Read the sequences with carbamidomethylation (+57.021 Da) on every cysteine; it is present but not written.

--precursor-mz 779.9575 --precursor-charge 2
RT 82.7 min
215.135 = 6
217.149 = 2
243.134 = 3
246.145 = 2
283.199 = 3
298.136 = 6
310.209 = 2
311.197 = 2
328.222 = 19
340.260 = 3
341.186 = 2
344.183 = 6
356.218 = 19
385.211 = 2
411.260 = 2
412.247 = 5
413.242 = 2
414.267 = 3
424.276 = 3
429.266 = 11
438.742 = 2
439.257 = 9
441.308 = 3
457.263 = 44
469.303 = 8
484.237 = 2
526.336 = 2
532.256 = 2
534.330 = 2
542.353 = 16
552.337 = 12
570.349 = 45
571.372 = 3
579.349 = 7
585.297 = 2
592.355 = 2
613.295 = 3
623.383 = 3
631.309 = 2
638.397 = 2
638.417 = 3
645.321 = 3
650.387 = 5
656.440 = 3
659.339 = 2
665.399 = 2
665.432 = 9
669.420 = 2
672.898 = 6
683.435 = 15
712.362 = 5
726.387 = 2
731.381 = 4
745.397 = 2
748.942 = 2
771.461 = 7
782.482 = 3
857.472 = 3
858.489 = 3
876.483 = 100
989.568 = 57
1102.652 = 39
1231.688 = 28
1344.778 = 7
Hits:
#1 TLLEILPEAFSVVK (0.99)
Chemical formula: C74H123N15O21
Calculated monoisotopic mass: 1557.9018 Da
Precursor mass error: -0.9 ppm
Backbone bonds with an ion: 7 of 13
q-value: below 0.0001
Protein match: Protein translocase subunit SecA (secA, A0A1M5JL05)
Residues: 104-117
Species: Flavobacterium johnsoniae
Precursor neutral mass: 1557.900 Da
Residues whose order the peaks leave open: T1-L2, P7-E8, F10-K14
What each peak is: y(5) = 579.349 | y(6) = 650.387 | y(8) = 876.483 | y(8)^2+ = 438.742 | y(9) = 989.568 | y(10) = 1102.652 | y(11) = 1231.688 | y(12) = 1344.778 | y(12)^2+ = 672.898 | b(2) = 215.135 | b(3) = 328.222 | b(4) = 457.263 | b(5) = 570.349 | b(6) = 683.435 | y(4)-H2O = 414.267 | b(3)-H2O = 310.209 | b(4)-H2O = 439.257 | b(5)-H2O = 552.337 | b(6)-H2O = 665.432 | a(5) = 542.353 | internal-LE = 243.134 | internal-LLE = 356.218 | internal-LLEI = 469.303 | internal-PEAFSV = 631.309

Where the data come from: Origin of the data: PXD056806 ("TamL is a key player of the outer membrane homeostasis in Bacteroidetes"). This sample is of Flavobacterium johnsoniae origin. Experimental condition: medium: CYE medium. Proteins were proteolysed with trypsin. Instrument used: timsTOF Pro.